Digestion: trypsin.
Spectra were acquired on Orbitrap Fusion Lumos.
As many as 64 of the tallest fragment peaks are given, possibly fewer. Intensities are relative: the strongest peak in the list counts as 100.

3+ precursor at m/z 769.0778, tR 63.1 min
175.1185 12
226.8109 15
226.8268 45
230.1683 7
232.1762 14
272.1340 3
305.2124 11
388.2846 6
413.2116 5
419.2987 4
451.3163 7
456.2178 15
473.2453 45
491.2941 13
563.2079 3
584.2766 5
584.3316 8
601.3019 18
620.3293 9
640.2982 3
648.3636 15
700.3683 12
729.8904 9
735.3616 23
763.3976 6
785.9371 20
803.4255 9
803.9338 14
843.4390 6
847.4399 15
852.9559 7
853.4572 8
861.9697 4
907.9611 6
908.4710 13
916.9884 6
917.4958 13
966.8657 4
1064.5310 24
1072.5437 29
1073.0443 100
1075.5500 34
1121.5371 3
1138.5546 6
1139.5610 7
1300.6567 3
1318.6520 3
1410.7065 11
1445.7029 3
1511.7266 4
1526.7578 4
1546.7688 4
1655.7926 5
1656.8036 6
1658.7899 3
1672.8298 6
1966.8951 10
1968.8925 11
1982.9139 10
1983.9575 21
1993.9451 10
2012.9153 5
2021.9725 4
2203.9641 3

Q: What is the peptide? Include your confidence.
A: [TMTpro]-WEDK[TMTpro]QYFVQPSNR
Confidence in the match: 99%

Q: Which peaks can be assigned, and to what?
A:
ion	m/z
y1	175.1185
y4	473.2453
y5	601.3019
y6	700.3683
y7	847.4399
y9	1138.5546
y10 2+	785.9371
y11 2+	843.4390
y12 2+	907.9611
b1	491.2941
b2	620.3293
b3	735.3616
b4 2+	584.3316
b5 2+	648.3636
b6 2+	729.8904
b7 2+	803.4255
b8 2+	852.9559
b9 2+	916.9884
y2-NH3	272.1340
y4-NH3	456.2178
y5-NH3	584.2766
y9-NH3	1121.5371
b9-NH3 2+	908.4710
precursor-NH3 3+	763.3976
cleaved tag	305.2124
b7 2+ iso1	803.9338
b8 2+ iso1	853.4572
b9 2+ iso1	917.4958
y9 iso1	1139.5610

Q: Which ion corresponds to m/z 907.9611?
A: The ion observed at m/z 907.9611 is y12 2+. It represents the last 12 residues (EDKQYFVQPSNR), charge 2+.

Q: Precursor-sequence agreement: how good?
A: The deviation from the calculated m/z of 769.0789 is -1.4 ppm.